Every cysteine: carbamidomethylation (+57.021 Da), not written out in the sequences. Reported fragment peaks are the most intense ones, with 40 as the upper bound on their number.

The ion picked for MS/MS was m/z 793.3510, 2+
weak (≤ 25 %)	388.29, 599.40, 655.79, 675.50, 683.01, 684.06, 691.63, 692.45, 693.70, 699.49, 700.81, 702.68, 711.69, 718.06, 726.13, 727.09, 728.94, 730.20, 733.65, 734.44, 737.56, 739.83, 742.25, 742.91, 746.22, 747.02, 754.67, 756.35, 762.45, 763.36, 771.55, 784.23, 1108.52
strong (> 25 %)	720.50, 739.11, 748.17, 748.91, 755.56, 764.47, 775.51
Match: LKECCDKPLLEK with an iron(III) ion in place of three protons (+52.911 Da) (unlocalised), 0.40
Precursor neutral mass: 1584.687 Da
Peak labels: 720.50 = b11(2+), 784.23 = p-H2O(2+), 599.40 = y5, 655.79 = b10(2+)

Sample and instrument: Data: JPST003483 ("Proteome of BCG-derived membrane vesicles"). organism=Mycobacterium tuberculosis variant bovis BCG. Recorded for this sample: strain: BCG; material: membrane vesicles; extract: SDS-PAGE in-gel tryptic digest. Enzymatic digestion was performed using trypsin. The measurements were made on LTQ Orbitrap Velos Pro. The fragment scans are low resolution (about ±0.5 m/z).